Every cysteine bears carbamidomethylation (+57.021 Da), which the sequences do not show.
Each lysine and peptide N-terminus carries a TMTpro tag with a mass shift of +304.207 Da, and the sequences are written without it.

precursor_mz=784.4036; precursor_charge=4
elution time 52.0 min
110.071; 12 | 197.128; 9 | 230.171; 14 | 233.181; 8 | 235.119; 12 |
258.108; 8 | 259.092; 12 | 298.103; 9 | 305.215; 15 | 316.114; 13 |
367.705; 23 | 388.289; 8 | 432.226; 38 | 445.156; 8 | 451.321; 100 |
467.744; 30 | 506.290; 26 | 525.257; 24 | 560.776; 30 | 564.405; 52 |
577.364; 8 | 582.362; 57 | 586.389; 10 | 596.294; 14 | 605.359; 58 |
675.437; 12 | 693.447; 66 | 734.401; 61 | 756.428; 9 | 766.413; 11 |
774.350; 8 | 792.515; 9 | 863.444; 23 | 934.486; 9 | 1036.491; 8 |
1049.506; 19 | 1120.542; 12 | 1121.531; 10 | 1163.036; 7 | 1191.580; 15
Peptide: SNVEEADAAMAASPHAVDGNTVELK, probability 99%
Chemical formula: C120[13C]14H218N32[15N]4O47S
Precursor mass error: +0.2 ppm
Intensity explained: 66%
Bond coverage: 13 of 24
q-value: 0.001
Organism: Homo sapiens
Observed mass: 3133.585 Da
Peak assignments: 451.321 -> y1; 693.447 -> y3; 734.401 -> b4; 605.359 -> b3; 564.405 -> y2; 506.290 -> b2; 863.444 -> b5; 1049.506 -> b7; 305.215 -> tag ion; 1191.580 -> b9; 316.114 -> int. EAD; 259.092 -> int. EE; 1120.542 -> b8; 235.119 -> int. PH; 110.071 -> imm(H); 675.437 -> y3-H2O; 1121.531 -> b20++; 792.515 -> y4; 298.103 -> int. EAD-H2O; 934.486 -> b6; 445.156 -> int. EEAD; 577.364 -> a3; 258.108 -> int. ADA; 1163.036 -> b21-H2O++

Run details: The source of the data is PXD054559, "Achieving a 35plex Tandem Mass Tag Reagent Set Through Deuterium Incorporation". The sample analysed here came from Homo sapiens. Experimental condition: material: cells. Digest: trypsin. Ions fragmented via HCD.